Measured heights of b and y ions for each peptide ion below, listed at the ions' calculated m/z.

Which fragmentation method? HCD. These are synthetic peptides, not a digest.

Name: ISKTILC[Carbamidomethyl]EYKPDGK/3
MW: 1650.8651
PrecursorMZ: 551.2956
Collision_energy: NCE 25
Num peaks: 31
147.113 5 y1
201.123 19 b2
204.134 97 y2
319.161 1 y3
329.218 7 b3
354.190 11 y6^2
408.736 2 b7^2
416.214 21 y4
418.711 2 y7^2
430.266 7 b4
473.257 2 b8^2
498.726 11 y8^2
543.350 9 b5
544.309 8 y5
555.268 23 y9^2
611.810 20 y10^2
618.836 5 b10^2
656.434 8 b6
662.334 77 y11^2
707.372 10 y6
724.876 100 b12^2
726.382 64 y12^2
753.387 3 b13^2
769.898 95 y13^2
816.465 1 b7
836.415 7 y7
945.507 4 b8
996.445 8 y8
1108.571 3 b9
1109.530 6 y9
1323.661 1 y11

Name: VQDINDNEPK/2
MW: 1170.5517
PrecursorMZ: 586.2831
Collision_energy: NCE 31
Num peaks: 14
147.113 2 y1
228.134 34 b2
244.166 22 y2
343.161 22 b3
373.208 2 y3
456.245 1 b4
487.251 10 y4
536.749 6 y9^2
602.278 7 y5
716.321 29 y6
829.405 19 y7
928.401 2 b8
944.432 100 y8
1072.491 6 y9

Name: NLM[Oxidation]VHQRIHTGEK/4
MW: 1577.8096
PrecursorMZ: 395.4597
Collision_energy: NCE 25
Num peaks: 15
147.113 17 y1
228.134 5 b2
323.514 2 y8^3
333.177 8 y3
369.200 19 y9^3
402.223 47 y10^3
420.738 3 y7^2
434.225 11 y4
451.235 100 y11^3
484.767 25 y8^2
488.930 65 y12^3
553.297 33 y9^2
571.283 3 y5
602.831 27 y10^2
676.349 6 y11^2

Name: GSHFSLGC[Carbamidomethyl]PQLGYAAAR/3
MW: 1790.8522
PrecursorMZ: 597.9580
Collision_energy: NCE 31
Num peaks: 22
175.119 11 y1
246.156 2 y2
282.120 7 b3
317.193 5 y3
343.666 1 b7^2
388.230 13 y4
423.682 3 b8^2
429.188 7 b4
472.208 2 b9^2
473.759 17 y9^2
516.220 5 b5
536.237 4 b10^2
551.294 16 y5
592.779 2 b11^2
608.315 100 y6
629.304 7 b6
686.326 14 b7
721.399 48 y7
846.356 36 b8
849.458 9 y8
946.510 13 y9
1071.468 6 b10

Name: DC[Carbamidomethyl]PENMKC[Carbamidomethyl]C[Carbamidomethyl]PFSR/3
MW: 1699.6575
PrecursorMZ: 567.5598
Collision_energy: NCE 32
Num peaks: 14
175.119 10 y1
262.151 5 y2
276.065 24 b2
477.718 7 y7^2
506.272 22 y4
543.238 6 y8^2
600.260 26 y9^2
664.781 14 y10^2
666.303 13 y5
713.307 100 y11^2
826.333 37 y6
954.428 16 y7
1085.469 7 y8
1199.512 8 y9

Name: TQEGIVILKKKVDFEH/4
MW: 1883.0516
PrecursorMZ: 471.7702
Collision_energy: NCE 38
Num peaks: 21
156.077 100 y1
230.114 19 b2
285.119 8 y2
359.156 2 b3
381.889 2 y9^3
387.693 2 y6^2
416.178 4 b4
419.584 2 y10^3
432.188 10 y3
451.740 6 y7^2
452.606 2 y11^3
515.788 14 y8^2
547.215 11 y4
572.330 15 y9^2
628.872 9 y10^2
646.283 9 y5
678.406 6 y11^2
774.378 11 y6
902.473 11 y7
1030.568 4 y8
1143.652 3 y9

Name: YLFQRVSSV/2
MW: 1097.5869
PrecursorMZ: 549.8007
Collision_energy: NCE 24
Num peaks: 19
118.086 3 y1
205.118 14 y2
277.155 39 b2
292.150 5 y3
391.219 1 y4
411.727 14 y7^2
424.223 3 b3
447.745 3 b7^2
468.269 4 y8^2
491.261 4 b8^2
547.320 9 y5
552.282 1 b4
675.378 18 y6
708.383 5 b5
807.451 11 b6
822.447 100 y7
894.483 14 b7
935.531 10 y8
981.515 5 b8

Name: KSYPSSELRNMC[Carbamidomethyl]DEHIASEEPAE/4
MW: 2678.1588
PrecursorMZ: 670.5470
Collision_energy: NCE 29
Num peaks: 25
148.060 72 y1
216.134 5 b2
219.098 12 y2
316.150 57 y3
379.198 9 b3
612.266 19 b15^3
647.316 3 b11^2
649.961 8 b16^3
673.640 26 b17^3
702.651 11 b18^3
745.665 30 b19^3
779.357 16 b7
784.845 10 b13^2
788.679 100 b20^3
821.030 19 b21^3
822.018 10 y21^3
844.709 4 b22^3
845.389 9 y8
849.367 10 b14^2
917.896 22 b15^2
974.438 12 b16^2
1009.957 7 b17^2
1053.473 3 b18^2
1117.994 3 b19^2
1182.515 3 b20^2

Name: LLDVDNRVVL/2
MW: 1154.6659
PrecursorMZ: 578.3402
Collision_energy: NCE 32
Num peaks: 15
132.102 3 y1
227.175 23 b2
231.170 5 y2
342.202 20 b3
413.725 6 b7^2
463.259 3 b8^2
486.340 2 y4
600.383 23 y5
715.410 26 y6
814.478 21 y7
826.442 7 b7
925.510 9 b8
929.505 100 y8
1024.579 4 b9
1042.589 14 y9

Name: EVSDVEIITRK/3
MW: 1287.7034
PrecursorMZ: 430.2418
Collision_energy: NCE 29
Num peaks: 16
147.113 9 y1
229.118 19 b2
259.176 3 y4^2
303.214 3 y2
315.719 7 y5^2
380.240 10 y6^2
404.262 21 y3
429.774 57 y7^2
431.177 15 b4
487.287 22 y8^2
517.346 50 y4
530.803 100 y9^2
580.338 4 y10^2
630.430 49 y5
759.472 40 y6
858.541 7 y7

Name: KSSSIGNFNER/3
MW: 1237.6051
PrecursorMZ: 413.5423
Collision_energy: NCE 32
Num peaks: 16
175.119 48 y1
216.134 6 b2
283.140 8 y4^2
303.166 6 b3
304.162 46 y2
340.162 1 y5^2
390.198 72 b4
411.211 2 b8^2
418.204 100 y3
425.214 1 y7^2
503.282 16 b5
560.304 18 b6
565.273 69 y4
674.347 15 b7
679.316 23 y5
736.337 35 y6